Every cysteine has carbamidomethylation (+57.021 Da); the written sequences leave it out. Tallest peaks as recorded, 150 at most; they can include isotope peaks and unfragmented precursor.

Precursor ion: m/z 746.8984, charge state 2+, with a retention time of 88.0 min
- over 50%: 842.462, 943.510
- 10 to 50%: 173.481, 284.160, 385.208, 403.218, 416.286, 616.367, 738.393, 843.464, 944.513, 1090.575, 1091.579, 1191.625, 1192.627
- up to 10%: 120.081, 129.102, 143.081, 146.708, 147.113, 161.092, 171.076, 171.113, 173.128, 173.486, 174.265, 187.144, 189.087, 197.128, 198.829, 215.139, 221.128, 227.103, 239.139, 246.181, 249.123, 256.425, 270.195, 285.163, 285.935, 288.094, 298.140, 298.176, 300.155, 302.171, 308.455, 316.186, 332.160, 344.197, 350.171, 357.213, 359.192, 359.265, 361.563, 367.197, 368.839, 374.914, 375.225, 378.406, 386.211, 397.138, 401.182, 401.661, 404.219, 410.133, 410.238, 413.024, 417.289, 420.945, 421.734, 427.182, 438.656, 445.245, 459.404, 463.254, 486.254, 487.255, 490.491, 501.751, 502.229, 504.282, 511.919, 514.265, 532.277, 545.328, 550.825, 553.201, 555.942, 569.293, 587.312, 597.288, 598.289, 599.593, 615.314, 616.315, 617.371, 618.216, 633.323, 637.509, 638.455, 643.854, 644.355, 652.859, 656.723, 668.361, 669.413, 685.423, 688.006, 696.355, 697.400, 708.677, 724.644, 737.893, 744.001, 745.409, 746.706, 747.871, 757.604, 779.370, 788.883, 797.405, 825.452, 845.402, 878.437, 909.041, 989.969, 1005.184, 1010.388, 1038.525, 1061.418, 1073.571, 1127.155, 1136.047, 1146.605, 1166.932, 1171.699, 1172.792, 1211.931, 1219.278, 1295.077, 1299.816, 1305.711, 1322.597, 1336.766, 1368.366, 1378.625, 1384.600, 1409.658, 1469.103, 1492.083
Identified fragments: 147.113 (y(1)), 246.181 (y(2)), 359.265 (y(3)), 416.286 (y(4)), 545.328 (y(5)), 616.367 (y(6)), 842.462 (y(8)), 421.734 (y(8)++), 943.510 (y(9)), 1090.575 (y(10)), 1191.625 (y(11)), 652.859 (y(12)++), 189.087 (b(2)), 302.171 (b(3)), 403.218 (b(4)), 129.102 (y(1)-H2O), 463.254 (y(9)-H2O++), 587.312 (y(11)-H2O++), 643.854 (y(12)-H2O++), 171.076 (b(2)-H2O), 284.160 (b(3)-H2O), 385.208 (b(4)-H2O), 532.277 (b(5)-H2O), 633.323 (b(6)-H2O), 161.092 (a(2)), 375.225 (a(4)), 737.893 (prec-H2O++), 171.113 (GL internal), 187.144 (TL-CO internal), 197.128 (TL-H2O internal), 215.139 (TL internal), 221.128 (TF-CO internal), 227.103 (PE internal), 249.123 (TF internal), 298.140 (PEA internal), 298.176 (TLT-H2O internal), 300.155 (EGL internal), 316.186 (TLT internal), 332.160 (TFT-H2O internal), 350.171 (TFT internal), 427.182 (PEAE internal), 597.288 (PEAEGL internal), 120.081 (imm(F)), 285.163 (b(3)-H2O M+1), 386.211 (b(4)-H2O M+1), 404.219 (b(4) M+1), 417.289 (y(4) M+1), 598.289 (PEAEGL internal M+1), 617.371 (y(6) M+1), 644.355 (y(12)-H2O++ M+1), 843.464 (y(8) M+1), 944.513 (y(9) M+1), 1091.579 (y(10) M+1), 1192.627 (y(11) M+1)
Possible identities:
#1 STLTFTPEAEGLVK	0.99
Mods: none
Theoretical neutral mass: 1491.7821 Da
Precursor error: +0.1 ppm
Matched intensity: 63%
Backbone bonds with an ion: 11 of 13
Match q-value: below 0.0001
Neutral mass: 1491.782 Da
Order not fixed by the main ion series: S1-T2, P7-E8

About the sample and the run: Source species: Chlamydomonas reinhardtii. The proteins had been digested by trypsin. How were the spectra acquired? On Orbitrap Fusion, using HCD.